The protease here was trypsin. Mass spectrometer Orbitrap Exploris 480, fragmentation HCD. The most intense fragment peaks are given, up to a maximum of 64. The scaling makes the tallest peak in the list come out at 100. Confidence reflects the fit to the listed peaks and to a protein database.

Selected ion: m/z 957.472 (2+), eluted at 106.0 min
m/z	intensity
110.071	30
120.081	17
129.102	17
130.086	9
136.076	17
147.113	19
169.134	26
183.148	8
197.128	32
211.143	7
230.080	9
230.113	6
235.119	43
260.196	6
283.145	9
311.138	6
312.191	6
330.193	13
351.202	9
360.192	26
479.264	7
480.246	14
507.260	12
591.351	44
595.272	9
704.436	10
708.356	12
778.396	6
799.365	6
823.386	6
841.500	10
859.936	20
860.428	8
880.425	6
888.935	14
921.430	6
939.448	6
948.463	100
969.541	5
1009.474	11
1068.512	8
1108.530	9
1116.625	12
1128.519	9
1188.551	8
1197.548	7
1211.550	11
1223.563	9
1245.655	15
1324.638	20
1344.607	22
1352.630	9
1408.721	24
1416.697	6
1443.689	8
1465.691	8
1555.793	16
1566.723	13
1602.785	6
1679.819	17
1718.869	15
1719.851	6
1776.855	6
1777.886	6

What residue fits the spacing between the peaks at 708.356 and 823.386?
The match is aspartate (D): gap 115.030, residue mass 115.027.

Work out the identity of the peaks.
y_1: 147.113
y_3: 351.202
y_4: 480.246
y_5: 595.272
y_6: 708.356
y_7: 823.386
y_8: 1009.474
y_9: 1108.530
y_10: 1223.563
y_12: 1465.691
y_13: 1566.723
y_14: 1679.819
y_15: 1776.855
y_15++: 888.935
b_2: 235.119
y_1-H2O: 129.102
y_1-NH3: 130.086
y_15-NH3++: 880.425
b_3-H2O: 330.193
b_10-H2O: 1188.551
b_12-H2O: 1416.697
precursor-H2O++: 948.463
int PL-CO: 183.148
int PL: 211.143
int PLT: 312.191
imm. H: 110.071
imm. F: 120.081

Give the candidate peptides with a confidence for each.
HPLTLEDVWDIDEGFK
ID confidence: secure
Other possibilities: none

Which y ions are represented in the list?
y1, y3, y4, y5, y6, y7, y8, y9, y10, y12, y13, y14 and y15.